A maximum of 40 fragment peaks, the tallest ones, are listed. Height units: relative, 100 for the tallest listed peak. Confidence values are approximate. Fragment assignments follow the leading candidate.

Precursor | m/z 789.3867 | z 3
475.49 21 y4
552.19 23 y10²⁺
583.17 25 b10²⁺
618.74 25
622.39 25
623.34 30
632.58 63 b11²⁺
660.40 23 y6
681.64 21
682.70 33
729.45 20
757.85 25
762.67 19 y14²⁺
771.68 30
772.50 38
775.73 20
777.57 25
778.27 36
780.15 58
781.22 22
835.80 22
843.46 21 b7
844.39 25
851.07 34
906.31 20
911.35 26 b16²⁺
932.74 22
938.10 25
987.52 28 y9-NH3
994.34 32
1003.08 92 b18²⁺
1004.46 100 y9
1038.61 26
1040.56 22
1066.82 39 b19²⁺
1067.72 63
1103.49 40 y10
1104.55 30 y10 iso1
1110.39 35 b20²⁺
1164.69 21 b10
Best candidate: YSLVHGWSSFVVDDNNAIQSK
Certainty: secure, 99%
Mods: none
Calculated mass: 2365.1339 Da
Neutral mass: 2365.138 Da
Stretches of unproven order: Y1-W7, S8-F10, D13-N15

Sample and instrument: Species in the dataset: Bathymodiolus thermophilus and Bathymodiolus azoricus. The sample: material: gill tissue. Digestion enzyme: trypsin. Fragment m/z values are accurate only to about 0.5.